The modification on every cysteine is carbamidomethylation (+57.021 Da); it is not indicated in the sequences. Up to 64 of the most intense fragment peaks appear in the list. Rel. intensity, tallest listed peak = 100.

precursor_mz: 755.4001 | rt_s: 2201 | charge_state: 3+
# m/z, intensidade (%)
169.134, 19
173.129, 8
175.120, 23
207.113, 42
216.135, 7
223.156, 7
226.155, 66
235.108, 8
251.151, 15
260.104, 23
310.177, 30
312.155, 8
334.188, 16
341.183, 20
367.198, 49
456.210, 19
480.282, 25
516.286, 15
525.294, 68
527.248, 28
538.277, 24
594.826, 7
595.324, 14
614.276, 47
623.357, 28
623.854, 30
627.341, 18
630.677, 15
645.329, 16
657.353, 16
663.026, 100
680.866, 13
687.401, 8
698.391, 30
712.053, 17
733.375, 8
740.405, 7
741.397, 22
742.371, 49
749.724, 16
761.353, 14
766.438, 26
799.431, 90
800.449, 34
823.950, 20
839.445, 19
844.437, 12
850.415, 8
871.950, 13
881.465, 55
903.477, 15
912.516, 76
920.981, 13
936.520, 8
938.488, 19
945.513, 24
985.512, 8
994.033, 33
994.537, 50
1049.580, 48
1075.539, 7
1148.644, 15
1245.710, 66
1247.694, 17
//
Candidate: (+43.01)-SFPKDDASKPVHLTAFLGYK
Estimated confidence: likely, 70%
Alternatives: SFPK(+43.01)DDASKPVHLTAFLGYK [unlikely, 10%]
The fragments leave the site open.
Peak identities for the first candidate:
- int SK, 216.135
- int HL-CO, 223.156
- int PK, 226.155
- int HL, 251.151
- b2-H2O, 260.104
- y2, 310.177
- int PVH, 334.188
- y6-NH3++, 341.183
- y3, 367.198
- int PKDD, 456.210
- y4, 480.282
- y9-H2O++, 516.286
- y9++, 525.294
- int PKDDA, 527.248
- int PKDDAS, 614.276
- y11++, 623.357
- y11++ iso1, 623.854
- y5, 627.341
- y17+++, 630.677
- y18+++, 663.026
- y12++, 687.401
- y6, 698.391
- y19+++, 712.053
- b13++, 733.375
- precursor-NH3+++, 749.724
- y14++, 766.438
- y7, 799.431
- y15++, 823.950
- y16++, 881.465
- y8, 912.516
- y17-H2O++, 936.520
- y17++, 945.513
- y18-NH3++, 985.512
- y18++, 994.033
- y18++ iso1, 994.537
- y9, 1049.580
- y10, 1148.644
- y11, 1245.710

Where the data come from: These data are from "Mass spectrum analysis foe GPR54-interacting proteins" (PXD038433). The sample originates from Mus musculus. Protease for the digest: trypsin. Tandem mass spectra were obtained on Q Exactive by means of HCD fragmentation.